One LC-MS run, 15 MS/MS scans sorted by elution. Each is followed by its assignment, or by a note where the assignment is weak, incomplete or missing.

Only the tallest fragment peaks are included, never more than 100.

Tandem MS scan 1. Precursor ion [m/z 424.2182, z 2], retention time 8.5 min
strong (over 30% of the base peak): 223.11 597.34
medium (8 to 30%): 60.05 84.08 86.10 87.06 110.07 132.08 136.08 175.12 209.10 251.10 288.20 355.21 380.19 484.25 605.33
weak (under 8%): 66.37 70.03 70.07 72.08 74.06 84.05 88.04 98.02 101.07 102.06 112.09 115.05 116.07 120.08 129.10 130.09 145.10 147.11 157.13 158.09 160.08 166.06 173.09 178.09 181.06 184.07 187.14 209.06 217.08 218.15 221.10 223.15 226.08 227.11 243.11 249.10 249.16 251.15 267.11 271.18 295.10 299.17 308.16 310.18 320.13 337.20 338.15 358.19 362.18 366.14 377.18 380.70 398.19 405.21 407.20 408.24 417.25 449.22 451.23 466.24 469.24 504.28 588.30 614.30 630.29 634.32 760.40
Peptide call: SYIEHAK
Conf.: 0.99
Modified residues: none
Precursor neutral mass: 846.422 Da
Order taken from the database: none
Peak assignments: a1 = 60.05, imm E-H2O = 84.05, imm K-NH3 = 84.08, imm L/I = 86.10, imm E = 102.06, imm H = 110.07, y1-H2O = 129.10, y1-NH3 = 130.09, imm Y = 136.08, y1 = 147.11, internal HA = 209.10, y2 = 218.15, a2 = 223.11, internal EH-H2O = 249.10, b2 = 251.10, internal EH = 267.11, y5++ = 299.17, internal EHA-H2O = 320.13, y3-H2O = 337.20, internal EHA = 338.15, y3 = 355.21, internal IEH-H2O = 362.18, internal IEH = 380.19, y6++ = 380.70, internal IEHA = 451.23, y4-H2O = 466.24, y4 = 484.25, y5 = 597.34, b5 = 630.29, y6 = 760.40

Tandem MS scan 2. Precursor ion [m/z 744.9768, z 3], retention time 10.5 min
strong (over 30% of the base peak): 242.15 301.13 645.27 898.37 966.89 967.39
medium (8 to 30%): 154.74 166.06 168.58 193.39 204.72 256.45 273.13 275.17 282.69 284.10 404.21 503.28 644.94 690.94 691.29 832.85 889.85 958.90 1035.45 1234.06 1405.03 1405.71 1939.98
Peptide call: YHHMQDRDDMQSEQQER
Conf.: 0.90
Modified residues: none
Precursor neutral mass: 2231.909 Da
Order taken from the database: Y1-H2, Q5-D9, M10-R17
Peak assignments: a2 = 273.13, b2 = 301.13, y15+++ = 644.94, y15+++ 13C = 645.27, y13++ = 832.85, y14-NH3++ = 889.85, y14++ = 898.37, y15++ = 966.89, y15++ 13C = 967.39, y8 = 1035.45

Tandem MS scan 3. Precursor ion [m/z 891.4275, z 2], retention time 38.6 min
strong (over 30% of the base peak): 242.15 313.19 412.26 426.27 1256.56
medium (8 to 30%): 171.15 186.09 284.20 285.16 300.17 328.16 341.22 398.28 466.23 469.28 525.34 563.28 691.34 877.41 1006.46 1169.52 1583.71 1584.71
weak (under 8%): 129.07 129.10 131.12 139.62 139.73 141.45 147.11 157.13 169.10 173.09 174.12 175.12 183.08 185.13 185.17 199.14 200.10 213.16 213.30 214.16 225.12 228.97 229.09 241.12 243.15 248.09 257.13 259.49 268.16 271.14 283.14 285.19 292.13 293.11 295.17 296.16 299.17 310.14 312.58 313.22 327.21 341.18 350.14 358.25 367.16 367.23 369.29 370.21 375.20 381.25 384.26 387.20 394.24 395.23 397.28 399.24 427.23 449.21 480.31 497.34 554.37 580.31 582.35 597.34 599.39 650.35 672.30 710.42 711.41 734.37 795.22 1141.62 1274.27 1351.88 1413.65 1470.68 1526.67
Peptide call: VVGGGGVSYEWQSTAER
Conf.: 0.99
Modified residues: none
Precursor neutral mass: 1780.840 Da
Order taken from the database: S13-T14, A15-E16
Peak assignments: a2 = 171.15, y1 = 175.12, b2 = 199.14, internal GGGG = 229.09, internal VGGG = 271.14, b4-H2O = 295.17, b4 = 313.19, b5 = 370.21, y3 = 375.20, a6 = 399.24, b6 = 427.23, y5 = 563.28, y6 = 691.34, y7 = 877.41, y8 = 1006.46, y9 = 1169.52, y10 = 1256.56, y14 = 1526.67, y15 = 1583.71, y15 13C = 1584.71

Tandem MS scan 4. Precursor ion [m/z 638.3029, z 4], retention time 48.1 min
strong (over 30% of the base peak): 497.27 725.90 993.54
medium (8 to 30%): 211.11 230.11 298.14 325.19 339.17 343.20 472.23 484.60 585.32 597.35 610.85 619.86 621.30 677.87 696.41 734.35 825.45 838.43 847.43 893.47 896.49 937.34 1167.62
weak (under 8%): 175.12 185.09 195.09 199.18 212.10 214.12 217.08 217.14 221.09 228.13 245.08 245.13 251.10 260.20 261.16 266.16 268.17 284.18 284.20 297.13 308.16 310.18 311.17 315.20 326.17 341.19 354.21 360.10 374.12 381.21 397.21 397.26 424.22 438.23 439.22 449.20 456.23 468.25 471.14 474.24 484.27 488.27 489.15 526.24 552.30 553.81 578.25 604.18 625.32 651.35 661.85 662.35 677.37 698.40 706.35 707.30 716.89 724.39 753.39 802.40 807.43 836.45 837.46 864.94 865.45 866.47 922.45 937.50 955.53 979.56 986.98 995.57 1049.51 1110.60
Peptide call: YGIDEEDDYPDSRPTVILMGHK
Conf.: 0.99
Modified residues: none
Precursor neutral mass: 2549.182 Da
Order taken from the database: Y1-G2, I3-D4, S12-R13, P14-V16, H21-K22
Peak assignments: b2 = 221.09, y2-H2O = 266.16, y2 = 284.18, y3 = 341.19, internal EDD = 360.10, internal DEE = 374.12, b4 = 449.20, y4 = 472.23, y13+++ = 484.27, y13+++ 13C = 484.60, internal DEED = 489.15, b5 = 578.25, y5 = 585.32, y11-H2O++ = 610.85, y11++ = 619.86, y12++ = 677.37, y12++ 13C = 677.87, y6 = 698.40, b6 = 707.30, y13-H2O++ = 716.89, y13++ = 725.90, y14++ = 807.43, y15++ = 864.94, y15++ 13C = 865.45, y16++ = 922.45, b8 = 937.34, y17++ = 986.98, y9 = 995.57
Probable second peptide in the scan: GLIPAEVAEHLK/2 at m/z 638.87, with y2 = 260.20, b3 = 284.20, y3 = 397.26, y6 = 696.41, y7 = 825.45, y8 = 896.49, y9 = 993.54

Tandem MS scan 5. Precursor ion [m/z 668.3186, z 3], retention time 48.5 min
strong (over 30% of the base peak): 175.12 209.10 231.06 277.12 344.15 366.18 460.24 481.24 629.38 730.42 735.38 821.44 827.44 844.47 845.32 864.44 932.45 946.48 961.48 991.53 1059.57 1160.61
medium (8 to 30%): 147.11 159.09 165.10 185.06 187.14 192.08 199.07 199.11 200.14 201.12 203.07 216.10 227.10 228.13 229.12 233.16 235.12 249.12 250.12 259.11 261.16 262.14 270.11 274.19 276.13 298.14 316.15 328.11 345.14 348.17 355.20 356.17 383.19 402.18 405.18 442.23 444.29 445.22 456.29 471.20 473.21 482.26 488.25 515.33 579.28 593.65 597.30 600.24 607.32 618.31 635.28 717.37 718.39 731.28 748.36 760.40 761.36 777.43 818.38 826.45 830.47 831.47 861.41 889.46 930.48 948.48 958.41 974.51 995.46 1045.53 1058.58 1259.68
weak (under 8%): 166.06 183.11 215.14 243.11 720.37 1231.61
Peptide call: AHFDEMNILATYHPTDK
Conf.: 0.99
Modified residues: none
Precursor neutral mass: 2001.934 Da
Order taken from the database: A1-H2, T11-Y12, P14-T15
Peak assignments: y1 = 147.11, b2 = 209.10, y2 = 262.14, b3 = 356.17, y4-H2O = 442.23, y4 = 460.24, b4 = 471.20, y5-H2O = 579.28, y5 = 597.30, b5 = 600.24, b6 = 731.28, b7 = 845.32, y7 = 861.41, y8 = 932.45, b8 = 958.41, y9 = 1045.53

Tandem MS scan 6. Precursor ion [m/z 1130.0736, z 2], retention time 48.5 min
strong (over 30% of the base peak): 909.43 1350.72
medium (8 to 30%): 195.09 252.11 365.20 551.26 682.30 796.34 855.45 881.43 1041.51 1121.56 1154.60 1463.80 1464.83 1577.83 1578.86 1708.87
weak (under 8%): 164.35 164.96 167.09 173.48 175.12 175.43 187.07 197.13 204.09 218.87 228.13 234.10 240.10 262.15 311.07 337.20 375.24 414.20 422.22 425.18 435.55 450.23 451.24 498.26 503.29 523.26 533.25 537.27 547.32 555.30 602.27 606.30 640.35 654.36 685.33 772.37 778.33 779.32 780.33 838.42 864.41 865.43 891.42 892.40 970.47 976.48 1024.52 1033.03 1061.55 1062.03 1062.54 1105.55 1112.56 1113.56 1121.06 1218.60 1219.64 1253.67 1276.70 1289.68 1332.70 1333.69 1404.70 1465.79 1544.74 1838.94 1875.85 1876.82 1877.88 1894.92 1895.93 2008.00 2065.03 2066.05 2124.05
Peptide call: HGGLGEMNIPVLADTNHQISR
Conf.: 0.99
Modified residues: none
Precursor neutral mass: 2258.133 Da
Order taken from the database: T15-N16
Peak assignments: a2 = 167.09, y1 = 175.12, internal GE = 187.07, b2 = 195.09, internal PV = 197.13, internal NI = 228.13, b3-H2O = 234.10, b3 = 252.11, y2 = 262.15, a4 = 337.20, b4 = 365.20, y3 = 375.24, b5 = 422.22, y4 = 503.29, a6 = 523.26, b6-H2O = 533.25, b6 = 551.26, y5 = 640.35, b7 = 682.30, b8-H2O = 778.33, b8-NH3 = 779.32, b8 = 796.34, y7-NH3 = 838.42, y7 = 855.45, a9 = 881.43, b9-H2O = 891.42, b9-NH3 = 892.40, b9 = 909.43, y8 = 970.47, y19-NH3++ = 1024.52, y19++ = 1033.03, y9 = 1041.51, y20++ = 1061.55, b11 = 1105.55, parent-H2O++ = 1121.06, parent-NH3++ = 1121.56, y10 = 1154.60, y11 = 1253.67, b13 = 1289.68, y12-H2O = 1332.70, y12-NH3 = 1333.69, y12 = 1350.72, b14 = 1404.70, y13 = 1463.80, y14 = 1577.83, y15 = 1708.87

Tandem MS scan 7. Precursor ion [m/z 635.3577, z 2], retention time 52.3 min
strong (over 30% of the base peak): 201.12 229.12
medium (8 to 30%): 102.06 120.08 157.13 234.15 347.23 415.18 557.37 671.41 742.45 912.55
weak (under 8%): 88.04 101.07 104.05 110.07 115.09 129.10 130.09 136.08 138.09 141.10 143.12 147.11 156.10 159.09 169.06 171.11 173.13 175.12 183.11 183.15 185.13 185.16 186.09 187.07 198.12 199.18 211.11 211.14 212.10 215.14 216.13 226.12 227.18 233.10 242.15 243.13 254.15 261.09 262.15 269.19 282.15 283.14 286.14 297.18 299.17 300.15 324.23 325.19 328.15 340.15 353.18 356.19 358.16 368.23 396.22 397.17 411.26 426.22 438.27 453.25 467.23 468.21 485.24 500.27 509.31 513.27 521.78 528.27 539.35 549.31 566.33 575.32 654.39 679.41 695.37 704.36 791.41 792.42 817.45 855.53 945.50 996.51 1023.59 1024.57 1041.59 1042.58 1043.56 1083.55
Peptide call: DLEGLANPIISK
Conf.: 0.99
Modified residues: none
Precursor neutral mass: 1268.701 Da
Order taken from the database: D1-L2, P8-I9
Peak assignments: a1 = 88.04, imm E = 102.06, y1-H2O = 129.10, y1-NH3 = 130.09, internal GL-CO = 143.12, y1 = 147.11, internal LA-CO = 157.13, internal EG-H2O = 169.06, internal GL = 171.11, internal PI-CO = 183.15, internal LA = 185.13, internal AN = 186.09, internal EG = 187.07, internal II-CO = 199.18, a2 = 201.12, b2-H2O = 211.11, internal PI = 211.14, internal NP = 212.10, internal LE-CO = 215.14, y2-H2O = 216.13, internal II = 227.18, b2 = 229.12, y2 = 234.15, internal GLA = 242.15, internal LE = 243.13, internal LEG-H2O = 282.15, internal ANP = 283.14, internal LAN = 299.17, internal LEG = 300.15, internal PII = 324.23, internal NPI = 325.19, b3-H2O = 340.15, y3 = 347.23, internal GLAN = 356.19, b3 = 358.16, internal LANP = 396.22, b4-H2O = 397.17, internal PIIS = 411.26, b4 = 415.18, internal NPII = 438.27, a5 = 500.27, b5 = 528.27, y5-H2O = 539.35, y5 = 557.37, y6-NH3 = 654.39, y6 = 671.41, y7 = 742.45, y8 = 855.53, y9 = 912.55, y10-H2O = 1023.59, y10-NH3 = 1024.57, y10 = 1041.59

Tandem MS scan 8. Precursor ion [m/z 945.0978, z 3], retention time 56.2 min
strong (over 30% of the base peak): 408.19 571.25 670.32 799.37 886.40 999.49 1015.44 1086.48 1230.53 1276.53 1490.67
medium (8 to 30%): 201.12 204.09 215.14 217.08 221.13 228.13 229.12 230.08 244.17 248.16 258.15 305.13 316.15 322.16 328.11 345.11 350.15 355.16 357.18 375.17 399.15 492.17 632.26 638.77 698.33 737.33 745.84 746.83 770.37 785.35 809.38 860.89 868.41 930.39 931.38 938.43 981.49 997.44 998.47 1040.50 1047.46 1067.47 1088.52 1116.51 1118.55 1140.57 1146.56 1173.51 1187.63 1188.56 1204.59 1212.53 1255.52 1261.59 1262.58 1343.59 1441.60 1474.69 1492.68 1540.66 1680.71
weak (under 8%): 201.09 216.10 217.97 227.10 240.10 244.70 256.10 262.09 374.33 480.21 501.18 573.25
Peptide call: TLC[Carbamidomethyl]SVHTSLFDNDLGSAESEVYC[Carbamidomethyl]TK
Conf.: 0.99
Modified residues: carbamidomethylation on C3 and carbamidomethylation on C23
Precursor neutral mass: 2832.272 Da
Order taken from the database: T1-L2, S4-H6, N12-D13, E18-E20, T24-K25
Peak assignments: internal AE = 201.09, internal SL = 201.12, b2 = 215.14, internal GSA = 216.10, internal ES = 217.08, internal DL = 229.12, internal DN = 230.08, y2 = 248.16, internal LGS = 258.15, internal C[Carbamidomethyl]T = 262.09, internal SEV = 316.15, internal DND = 345.11, b3 = 375.17, y3 = 408.19, internal FDND = 492.17, y4 = 571.25, y5 = 670.32, b6 = 698.33, b13-NH3++ = 737.33, b13++ = 745.84, b7 = 799.37, b8-H2O = 868.41, b8 = 886.40, b9-H2O = 981.49, y8-H2O = 997.44, b9 = 999.49, y8 = 1015.44, y9 = 1086.48, b10 = 1146.56, y10 = 1173.51, y11-H2O = 1212.53, y11 = 1230.53, b11 = 1261.59, y13-NH3 = 1441.60, b13 = 1490.67

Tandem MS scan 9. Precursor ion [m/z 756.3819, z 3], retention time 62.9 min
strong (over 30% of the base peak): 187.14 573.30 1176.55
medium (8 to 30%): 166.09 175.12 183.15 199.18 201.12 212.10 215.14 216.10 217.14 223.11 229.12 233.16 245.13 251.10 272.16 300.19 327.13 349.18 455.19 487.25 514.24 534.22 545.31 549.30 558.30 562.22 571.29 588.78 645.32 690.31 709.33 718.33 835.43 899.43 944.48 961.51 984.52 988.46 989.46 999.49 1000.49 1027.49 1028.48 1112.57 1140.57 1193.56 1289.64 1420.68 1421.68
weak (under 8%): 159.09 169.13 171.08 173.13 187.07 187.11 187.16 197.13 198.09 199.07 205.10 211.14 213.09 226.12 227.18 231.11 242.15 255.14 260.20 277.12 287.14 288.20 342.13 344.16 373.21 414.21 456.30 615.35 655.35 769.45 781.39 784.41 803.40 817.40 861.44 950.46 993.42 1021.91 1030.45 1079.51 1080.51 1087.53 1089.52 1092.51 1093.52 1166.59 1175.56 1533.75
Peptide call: TLGEFSVIMLPEDGYKPQDK
Conf.: 0.99
Modified residues: none
Precursor neutral mass: 2266.124 Da
Order taken from the database: T1-L2, E4-V7, G14-Y15, P17-K20
Peak assignments: a2 = 187.14, b2-H2O = 197.13, b2 = 215.14, b3 = 272.16, internal SVI = 300.19, internal PED = 342.13, y4 = 487.25, internal PEDGY = 562.22, y10++ = 588.78, y5 = 615.35, y11++ = 645.32, internal PEDGYK = 690.31, y7 = 835.43, y8 = 950.46, y9 = 1079.51, y9 13C = 1080.51, y10 = 1176.55, y11 = 1289.64, y12 = 1420.68, y12 13C = 1421.68, y13 = 1533.75
Probable second peptide in the scan: QSC[Carbamidomethyl]WLTYGAIVNGVC[Carbamidomethyl]GQTPR/3 at m/z 756.36, with y1 = 175.12, b2 = 216.10, y5 = 558.30, y6 = 718.33, y7 = 817.40, y9 = 988.46, y10 = 1087.53

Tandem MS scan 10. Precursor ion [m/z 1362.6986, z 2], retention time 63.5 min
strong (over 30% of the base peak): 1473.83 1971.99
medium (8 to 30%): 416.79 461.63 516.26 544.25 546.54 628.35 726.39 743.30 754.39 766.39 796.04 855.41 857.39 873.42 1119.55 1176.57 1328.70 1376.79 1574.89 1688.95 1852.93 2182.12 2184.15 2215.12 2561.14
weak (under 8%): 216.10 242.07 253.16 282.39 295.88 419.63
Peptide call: EMIANNSLYNTPPTGGIYTTNLVLK
Conf.: 0.60
Precursor neutral mass: 2723.383 Da
Peak assignments: b7-NH3 = 743.30, b8-H2O = 855.41, b8 = 873.42, y13 = 1376.79, y14 = 1473.83, y15 = 1574.89, y16 = 1688.95

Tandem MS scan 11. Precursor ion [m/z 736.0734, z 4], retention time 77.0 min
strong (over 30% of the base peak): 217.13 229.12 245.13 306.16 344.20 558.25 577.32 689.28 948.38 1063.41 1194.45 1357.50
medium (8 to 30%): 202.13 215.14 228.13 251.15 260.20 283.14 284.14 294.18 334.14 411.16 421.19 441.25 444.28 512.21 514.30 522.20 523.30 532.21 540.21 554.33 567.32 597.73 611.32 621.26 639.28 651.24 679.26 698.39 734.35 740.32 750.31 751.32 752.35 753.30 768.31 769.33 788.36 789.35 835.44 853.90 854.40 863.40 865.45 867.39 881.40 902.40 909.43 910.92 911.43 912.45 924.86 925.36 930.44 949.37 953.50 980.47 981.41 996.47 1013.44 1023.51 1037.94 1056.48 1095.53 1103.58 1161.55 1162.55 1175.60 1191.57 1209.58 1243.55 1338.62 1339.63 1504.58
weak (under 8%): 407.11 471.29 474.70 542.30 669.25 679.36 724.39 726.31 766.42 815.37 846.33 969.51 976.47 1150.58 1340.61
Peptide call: VEESGEHVLLGTGEFYMDC[Carbamidomethyl]VMHDMR
Conf.: 0.99
Modified residues: carbamidomethylation on C19
Precursor neutral mass: 2940.264 Da
Order taken from the database: V1-E2, E3-H7, T12-E14, M24-R25
Peak assignments: b2 = 229.12, y2 = 306.16, internal GEF = 334.14, internal MDC[Carbamidomethyl] = 407.11, internal SGEH = 411.16, y3 = 421.19, y7++ = 474.70, y8++ = 532.21, y4 = 558.25, y9++ = 597.73, y10++ = 679.26, y5 = 689.28, a7 = 740.32, b7-H2O = 750.31, b7 = 768.31, y6 = 788.36, b8 = 867.39, y15++ = 924.86, y15++ 13C = 925.36, y7 = 948.38, b9 = 980.47, y16++ = 981.41, y17++ = 1037.94, y8 = 1063.41, b11 = 1150.58, y9 = 1194.45, y10 = 1357.50, y11 = 1504.58

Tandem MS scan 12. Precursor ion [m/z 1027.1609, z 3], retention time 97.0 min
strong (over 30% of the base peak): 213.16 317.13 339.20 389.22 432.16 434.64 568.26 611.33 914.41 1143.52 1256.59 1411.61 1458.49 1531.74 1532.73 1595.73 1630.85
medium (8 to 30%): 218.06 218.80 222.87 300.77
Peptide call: LVC[Carbamidomethyl]GVDETSLMLMVFQLTQGMDAQHQK
Conf.: 0.60
Precursor neutral mass: 3078.461 Da
Peak assignments: b2 = 213.16, internal VC[Carbamidomethyl]G = 317.13, internal C[Carbamidomethyl]GVD = 432.16, y5 = 611.33, y8 = 914.41, y10 = 1143.52, y11 = 1256.59, y13 = 1531.74, y13 13C = 1532.73

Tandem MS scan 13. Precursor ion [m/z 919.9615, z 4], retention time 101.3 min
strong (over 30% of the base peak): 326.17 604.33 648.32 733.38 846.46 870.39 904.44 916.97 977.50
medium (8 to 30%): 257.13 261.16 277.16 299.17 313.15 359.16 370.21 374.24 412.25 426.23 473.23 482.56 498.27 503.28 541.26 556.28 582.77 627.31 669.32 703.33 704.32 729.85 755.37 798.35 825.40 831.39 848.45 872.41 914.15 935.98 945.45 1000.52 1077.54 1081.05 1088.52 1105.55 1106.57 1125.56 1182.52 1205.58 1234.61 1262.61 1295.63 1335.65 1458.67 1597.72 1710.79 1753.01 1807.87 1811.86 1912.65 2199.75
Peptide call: LQQQEQDPTNLYIANLPLDFTEQMLETELNK
Conf.: 0.99
Modified residues: none
Precursor neutral mass: 3675.817 Da
Order taken from the database: L1-Q3, P8-N10, I13-L16, P17-L18, D19-F20, N30-K31
Peak assignments: internal QQ = 257.13, y2 = 261.16, internal LY = 277.16, internal IAN = 299.17, internal PTN = 313.15, internal PLD = 326.17, b3 = 370.21, y3 = 374.24, internal IANL = 412.25, internal PTNL = 426.23, b4 = 498.27, y4 = 503.28, y5 = 604.33, b5 = 627.31, internal PLDFTE = 703.33, y6 = 733.38, b6 = 755.37, y7 = 846.46, b7 = 870.39, y15++ = 904.44, y8 = 977.50, y9-NH3 = 1088.52, y9 = 1105.55, b10 = 1182.52, y10 = 1234.61, b11 = 1295.63, y11 = 1335.65, b12 = 1458.67, y13 = 1597.72, y15 = 1807.87

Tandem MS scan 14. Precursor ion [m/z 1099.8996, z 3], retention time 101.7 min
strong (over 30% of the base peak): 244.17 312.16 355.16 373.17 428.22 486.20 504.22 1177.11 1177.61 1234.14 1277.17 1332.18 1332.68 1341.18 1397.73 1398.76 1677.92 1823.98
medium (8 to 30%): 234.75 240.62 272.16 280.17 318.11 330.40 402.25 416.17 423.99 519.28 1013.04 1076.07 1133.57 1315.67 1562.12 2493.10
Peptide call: SVADMIQSLSDQAQFVTTTFRPELLATAEK
Conf.: 0.90
Modified residues: none
Precursor neutral mass: 3296.677 Da
Order taken from the database: S1-D4, S8-L9, Q12-Q14, F15-L25, A26-K30
Peak assignments: internal ADM = 318.11, b4-H2O = 355.16, b4 = 373.17, b5-H2O = 486.20, b5 = 504.22, y5 = 519.28, y19++ = 1076.07, y20++ = 1133.57, y21++ = 1177.11, y21++ 13C = 1177.61, y23++ = 1277.17, y24-H2O++ = 1332.18, y24-NH3++ = 1332.68, y24++ = 1341.18, y25++ = 1397.73, y16 = 1823.98

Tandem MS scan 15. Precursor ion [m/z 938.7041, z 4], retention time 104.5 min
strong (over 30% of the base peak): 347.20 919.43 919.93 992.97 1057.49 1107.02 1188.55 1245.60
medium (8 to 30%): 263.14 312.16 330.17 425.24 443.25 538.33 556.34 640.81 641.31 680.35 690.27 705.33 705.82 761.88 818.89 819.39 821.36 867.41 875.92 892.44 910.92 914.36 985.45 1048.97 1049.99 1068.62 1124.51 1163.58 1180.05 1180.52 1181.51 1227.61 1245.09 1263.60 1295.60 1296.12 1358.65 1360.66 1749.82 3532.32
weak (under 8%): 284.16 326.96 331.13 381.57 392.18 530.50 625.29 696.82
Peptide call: LDTLLSQDFETIYVEFSNNIERPLC[Carbamidomethyl]EYDTAR
Conf.: 0.99
Modified residues: carbamidomethylation on C25
Precursor neutral mass: 3750.787 Da
Order taken from the database: L1-T3, S6-E10, P23-L24, C25-E26, Y27-D28, T29-R31
Peak assignments: internal YV = 263.14, b3-H2O = 312.16, b3 = 330.17, internal SQD = 331.13, y3 = 347.20, internal YVE = 392.18, b4-H2O = 425.24, b4 = 443.25, b5-H2O = 538.33, b5 = 556.34, y5 = 625.29, y10++ = 640.81, y10++ 13C = 641.31, y11-NH3++ = 696.82, y11++ = 705.33, y12++ = 761.88, y13++ = 818.89, y13++ 13C = 819.39, y14-NH3++ = 867.41, y14++ = 875.92, y15-NH3++ = 910.92, y7 = 914.36, y15++ = 919.43, y15++ 13C = 919.93, y16++ = 992.97, y17-NH3++ = 1048.97, y17++ = 1057.49, y18++ = 1107.02, y9 = 1124.51, y19-NH3++ = 1180.05, y19++ = 1188.55, y20++ = 1245.09, b11-H2O = 1245.60, b11 = 1263.60, y21++ = 1295.60

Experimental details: Proteolysis: trypsin. Frag. method: HCD.